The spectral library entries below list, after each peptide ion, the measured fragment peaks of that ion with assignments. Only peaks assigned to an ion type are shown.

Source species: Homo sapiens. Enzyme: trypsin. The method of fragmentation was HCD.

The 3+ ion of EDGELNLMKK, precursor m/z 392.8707
102.0557 [629] = a1
104.0539 [221] = imm. M
129.1028 [1000] = y1-H2O
130.0866 [312] = y1-NH3
147.1132 [526] = y1
159.0770 [420] = internal-GE-CO
173.0566 [127] = internal-DG
187.0721 [846] = internal-GE
200.1393 [245] = internal-LN-CO
217.0826 [120] = a2
227.0669 [787] = b2-H2O
228.1354 [481] = internal-LN
260.1438 [252] = internal-MK
275.2086 [575] = y2
284.0898 [160] = b3-H2O
300.1571 [74] = internal-GEL
302.0991 [182] = b3
317.1926 [186] = y5++
373.7348 [571] = y6++
406.2497 [616] = y3
413.1301 [155] = b4-H2O
429.2514 [268] = y7-H2O++
457.7619 [199] = y8-H2O++
458.2566 [210] = y8-NH3++
466.7682 [556] = y8++
515.2776 [163] = y9-H2O++
519.3343 [479] = y4
524.2809 [158] = y9++
616.3458 [226] = y5-NH3
633.3773 [657] = y5
746.4590 [445] = y6
P(correct): 0.99